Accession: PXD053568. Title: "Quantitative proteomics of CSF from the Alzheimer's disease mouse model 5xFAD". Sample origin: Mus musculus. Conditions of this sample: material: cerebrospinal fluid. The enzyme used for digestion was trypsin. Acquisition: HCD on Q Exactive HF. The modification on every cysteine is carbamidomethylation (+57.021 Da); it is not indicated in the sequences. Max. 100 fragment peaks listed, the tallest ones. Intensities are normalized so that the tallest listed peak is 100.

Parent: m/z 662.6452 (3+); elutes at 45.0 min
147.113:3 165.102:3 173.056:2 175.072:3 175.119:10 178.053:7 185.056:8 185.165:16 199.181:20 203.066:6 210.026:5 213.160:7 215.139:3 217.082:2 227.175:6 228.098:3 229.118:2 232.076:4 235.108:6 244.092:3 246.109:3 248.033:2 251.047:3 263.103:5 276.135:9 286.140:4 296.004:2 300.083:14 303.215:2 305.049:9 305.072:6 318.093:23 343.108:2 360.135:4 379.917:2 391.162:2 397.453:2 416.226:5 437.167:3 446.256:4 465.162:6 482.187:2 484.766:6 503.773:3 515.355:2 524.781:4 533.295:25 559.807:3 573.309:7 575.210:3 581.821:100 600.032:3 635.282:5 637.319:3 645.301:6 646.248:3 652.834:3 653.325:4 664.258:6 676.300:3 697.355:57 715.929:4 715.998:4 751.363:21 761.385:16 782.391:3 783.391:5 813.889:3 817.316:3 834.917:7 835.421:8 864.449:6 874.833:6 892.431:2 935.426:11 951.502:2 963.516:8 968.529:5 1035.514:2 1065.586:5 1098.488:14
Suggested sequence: DSDFQACPPPTPTRPGSR (0.99)
Mods: only the fixed ones | Elemental formula: C83H128N26O29S | Monoisotopic mass: 1984.9061 Da | Explained intensity: 61% | Backbone bonds with an ion: 10 of 17 | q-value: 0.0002 | Protein: Reticulon-4 receptor-like 2 (Rtn4rl2, Q7M6Z0) | Protein's organism: Mus musculus
Interpreted peaks: 175.119 = y(1); 416.226 = y(4); 968.529 = y(9); 484.766 = y(9) 2+; 1065.586 = y(10); 533.295 = y(10) 2+; 581.821 = y(11) 2+; 697.355 = y(13) 2+; 761.385 = y(14) 2+; 834.917 = y(15) 2+; 892.431 = y(16) 2+; 203.066 = b(2); 318.093 = b(3); 465.162 = b(4); 664.258 = b(6); 951.502 = y(9)-NH3; 524.781 = y(10)-NH3 2+; 573.309 = y(11)-NH3 2+; 652.834 = y(12)-H2O 2+; 653.325 = y(12)-NH3 2+; 185.056 = b(2)-H2O; 300.083 = b(3)-H2O; 575.210 = b(5)-H2O; 646.248 = b(6)-H2O; 175.072 = a(2); 437.167 = a(4); 232.076 = int AC; 235.108 = int DF-CO; 263.103 = int DF; 276.135 = int FQ; 360.135 = int QAC; 391.162 = int DFQ; 835.421 = y(15) 2+ 13C